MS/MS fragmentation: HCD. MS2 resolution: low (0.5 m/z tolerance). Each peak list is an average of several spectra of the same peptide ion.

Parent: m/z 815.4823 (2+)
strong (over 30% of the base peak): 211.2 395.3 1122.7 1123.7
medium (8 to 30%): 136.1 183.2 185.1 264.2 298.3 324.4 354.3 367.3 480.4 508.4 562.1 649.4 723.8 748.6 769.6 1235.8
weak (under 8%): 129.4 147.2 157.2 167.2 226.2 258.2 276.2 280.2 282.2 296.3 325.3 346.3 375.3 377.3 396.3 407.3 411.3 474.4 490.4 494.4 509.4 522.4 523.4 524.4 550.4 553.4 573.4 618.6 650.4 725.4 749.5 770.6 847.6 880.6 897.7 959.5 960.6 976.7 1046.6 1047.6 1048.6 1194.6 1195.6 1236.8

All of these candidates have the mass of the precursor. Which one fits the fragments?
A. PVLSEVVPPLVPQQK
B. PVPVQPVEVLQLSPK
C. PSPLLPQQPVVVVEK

Answer C: PSPLLPQQPVVVVEK. Per candidate, the matched b and y ions number 1 for A, 2 for B and 16 for C.

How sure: 0.99
Matched peaks: y(1) = 147.2; a(2) = 157.2; b(2)-H2O = 167.2; b(2) = 185.1; y(2)-H2O = 258.2; b(3)-H2O = 264.2; y(2) = 276.2; b(3) = 282.2; a(4) = 367.3; y(3) = 375.3; b(4)-H2O = 377.3; b(4) = 395.3; b(4) 13C = 396.3; y(4) = 474.4; a(5) = 480.4; b(5)-H2O = 490.4; b(5) = 508.4; b(5) 13C = 509.4; y(10)(2+) = 562.1; y(5) = 573.4; y(11)(2+) = 618.6; y(13)(2+) = 723.8; y(7) = 769.6; y(7) 13C = 770.6; y(8)-NH3 = 880.6; y(8) = 897.7; y(10) = 1122.7; y(10) 13C = 1123.7; y(11) = 1235.8; y(11) 13C = 1236.8